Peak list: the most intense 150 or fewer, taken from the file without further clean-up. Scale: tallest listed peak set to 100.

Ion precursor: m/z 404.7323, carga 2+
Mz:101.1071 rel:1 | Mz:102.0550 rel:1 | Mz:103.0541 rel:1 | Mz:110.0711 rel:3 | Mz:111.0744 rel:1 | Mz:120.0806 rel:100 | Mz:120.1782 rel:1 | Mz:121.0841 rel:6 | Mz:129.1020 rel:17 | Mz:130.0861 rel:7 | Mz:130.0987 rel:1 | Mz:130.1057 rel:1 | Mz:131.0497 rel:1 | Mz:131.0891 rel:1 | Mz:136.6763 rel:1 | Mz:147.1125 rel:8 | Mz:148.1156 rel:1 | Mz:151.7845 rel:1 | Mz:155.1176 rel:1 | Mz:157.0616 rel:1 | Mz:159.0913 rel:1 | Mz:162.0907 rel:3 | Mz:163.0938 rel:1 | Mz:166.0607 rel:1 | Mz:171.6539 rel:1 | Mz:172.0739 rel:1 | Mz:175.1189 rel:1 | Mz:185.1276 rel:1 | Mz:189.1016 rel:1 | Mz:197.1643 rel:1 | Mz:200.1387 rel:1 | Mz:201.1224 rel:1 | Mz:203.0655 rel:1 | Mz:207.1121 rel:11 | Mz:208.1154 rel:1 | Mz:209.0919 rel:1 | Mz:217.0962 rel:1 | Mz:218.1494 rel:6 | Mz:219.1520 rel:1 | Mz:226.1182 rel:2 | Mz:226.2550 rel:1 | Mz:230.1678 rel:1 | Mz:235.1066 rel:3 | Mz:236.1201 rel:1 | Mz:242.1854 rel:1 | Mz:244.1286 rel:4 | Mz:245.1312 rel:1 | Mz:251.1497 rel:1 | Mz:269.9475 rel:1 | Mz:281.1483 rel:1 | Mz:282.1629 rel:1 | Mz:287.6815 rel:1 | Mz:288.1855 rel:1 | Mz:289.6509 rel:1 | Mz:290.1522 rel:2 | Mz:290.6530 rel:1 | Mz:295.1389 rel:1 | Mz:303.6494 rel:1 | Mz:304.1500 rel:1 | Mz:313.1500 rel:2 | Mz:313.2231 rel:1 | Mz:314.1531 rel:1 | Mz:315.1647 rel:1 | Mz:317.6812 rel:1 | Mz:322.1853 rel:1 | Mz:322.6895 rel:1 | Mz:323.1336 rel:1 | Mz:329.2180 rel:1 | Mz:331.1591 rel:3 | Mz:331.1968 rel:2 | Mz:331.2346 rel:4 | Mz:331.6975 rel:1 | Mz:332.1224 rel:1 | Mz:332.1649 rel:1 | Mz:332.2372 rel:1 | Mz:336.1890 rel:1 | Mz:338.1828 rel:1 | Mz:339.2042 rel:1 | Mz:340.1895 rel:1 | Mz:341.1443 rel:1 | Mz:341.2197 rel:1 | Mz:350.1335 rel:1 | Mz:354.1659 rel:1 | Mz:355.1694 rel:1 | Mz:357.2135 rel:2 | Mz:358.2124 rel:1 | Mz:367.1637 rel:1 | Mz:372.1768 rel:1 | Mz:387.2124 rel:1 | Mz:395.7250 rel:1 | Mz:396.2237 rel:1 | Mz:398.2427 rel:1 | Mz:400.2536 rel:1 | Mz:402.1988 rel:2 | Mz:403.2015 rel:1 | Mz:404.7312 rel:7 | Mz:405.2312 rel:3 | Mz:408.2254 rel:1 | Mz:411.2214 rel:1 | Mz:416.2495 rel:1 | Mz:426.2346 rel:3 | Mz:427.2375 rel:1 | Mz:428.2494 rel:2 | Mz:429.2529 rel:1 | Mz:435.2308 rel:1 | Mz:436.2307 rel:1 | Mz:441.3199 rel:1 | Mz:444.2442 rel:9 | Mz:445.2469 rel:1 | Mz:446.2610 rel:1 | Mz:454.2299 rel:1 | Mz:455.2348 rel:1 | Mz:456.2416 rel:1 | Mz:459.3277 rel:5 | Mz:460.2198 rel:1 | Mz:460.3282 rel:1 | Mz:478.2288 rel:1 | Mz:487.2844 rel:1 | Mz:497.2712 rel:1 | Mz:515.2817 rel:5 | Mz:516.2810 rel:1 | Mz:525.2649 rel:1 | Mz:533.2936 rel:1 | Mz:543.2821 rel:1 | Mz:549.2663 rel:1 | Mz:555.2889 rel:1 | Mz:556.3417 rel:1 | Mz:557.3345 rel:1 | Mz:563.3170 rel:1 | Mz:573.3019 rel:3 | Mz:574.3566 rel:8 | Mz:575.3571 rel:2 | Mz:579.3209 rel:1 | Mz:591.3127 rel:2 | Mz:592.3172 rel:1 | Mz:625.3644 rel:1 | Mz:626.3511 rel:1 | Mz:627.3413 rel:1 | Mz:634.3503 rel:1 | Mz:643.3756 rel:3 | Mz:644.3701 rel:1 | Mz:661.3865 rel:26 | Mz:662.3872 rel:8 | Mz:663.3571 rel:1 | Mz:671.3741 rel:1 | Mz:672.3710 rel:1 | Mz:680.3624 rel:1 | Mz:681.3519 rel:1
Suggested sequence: FSDKIAK
Confidence in the match: high
Mods: none
Formula: C37H61N9O11
Precursor error: +1.2 ppm
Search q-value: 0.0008
From protein: Kappa-casein (CSN3, P02668)
Protein's organism: Bos taurus
Observed mass: 807.450 Da
Residues whose order the peaks leave open: none
Explained peaks:
| m/z | ion |
|---|---|
| 120.0806 | F immonium |
| 661.3865 | y6 |
| 129.1020 | y1-18 |
| 207.1121 | a2 |
| 444.2442 | internal SDKI |
| 662.3872 | y6+i |
| 574.3566 | y5 |
| 147.1125 | y1 |
| 404.7312 | parent^2 |
| 130.0861 | y1-17 |
| 218.1494 | y2 |
| 121.0841 | F immonium+i |
| 459.3277 | y4 |
| 331.2346 | y3 |
| 244.1286 | internal DK |
| 331.1591 | internal SDK |
| 235.1066 | b2 |
| 405.2312 | parent^2+i |
| 573.3019 | b5-18 |
| 643.3756 | y6-18 |
| 591.3127 | b5 |
| 357.2135 | internal DKI |
| 313.1500 | internal SDK-18 |
| 575.3571 | y5+i |
| 331.1968 | y6^2 |
| 428.2494 | internal DKIA |
| 445.2469 | internal SDKI+i |
| 478.2288 | b4 |
| 208.1154 | a2+i |
| 395.7250 | parent-18^2 |
| 331.6975 | y6^2+i |
| 200.1387 | y2-18 |
| 460.3282 | y4+i |
| 350.1335 | b3 |
| 130.1057 | y1-18+i |
| 313.2231 | y3-18 |
| 332.1224 | b3-18 |
| 592.3172 | b5+i |
| 556.3417 | y5-18 |
| 441.3199 | y4-18 |
| 217.0962 | b2-18 |
| 460.2198 | b4-18 |
| 203.0655 | internal SD |
| 396.2237 | parent-18^2+i |
| 101.1071 | K immonium |
| 219.1520 | y2+i |
| 563.3170 | a5 |
| 201.1224 | y2-17 |
| 148.1156 | y1+i |
| 287.6815 | y5^2 |
| 242.1854 | internal KI |
| 185.1276 | internal IA |
| 245.1312 | internal DK+i |
| 230.1678 | y4^2 |
| 288.1855 | y5^2+i |
| 429.2529 | internal DKIA+i |
| 314.1531 | internal SDK-18+i |

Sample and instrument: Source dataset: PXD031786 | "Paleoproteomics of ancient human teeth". The sample is from Homo sapiens. Metaproteomes of ancient human teeth from historic sites were characterised by shotgun proteomics to identify human and microbial proteins and their origins. Several teeth were each analysed as multiple sub-samples, using an iterative database search strategy. Recorded for this sample: material: ancient tooth. The proteins were cleaved with trypsin. Tandem mass spectra were obtained on Orbitrap Exploris 480.